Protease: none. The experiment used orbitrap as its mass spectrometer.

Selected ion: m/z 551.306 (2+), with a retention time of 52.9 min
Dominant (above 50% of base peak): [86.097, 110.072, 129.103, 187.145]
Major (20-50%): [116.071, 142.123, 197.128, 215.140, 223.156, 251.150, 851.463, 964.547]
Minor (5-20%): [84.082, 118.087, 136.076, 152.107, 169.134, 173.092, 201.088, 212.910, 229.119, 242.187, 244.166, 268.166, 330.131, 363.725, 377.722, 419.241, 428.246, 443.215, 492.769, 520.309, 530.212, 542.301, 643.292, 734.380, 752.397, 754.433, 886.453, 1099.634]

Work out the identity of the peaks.
ion	m/z
y1	118.087
y7	851.463
y8	964.547
b2	251.150
b6	754.433
b6^2	377.722
b7^2	428.246
b8^2	492.769
y2-H2O	229.119
b7-H2O^2	419.241
a2	223.156
precursor-H2O^2	542.301
internal LT-CO	187.145
internal LT-H2O	197.128
internal LT	215.140
L/I immonium	86.097
H immonium	110.072
Y immonium	136.076

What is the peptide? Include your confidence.
1) HLYRALTEV, probability 0.98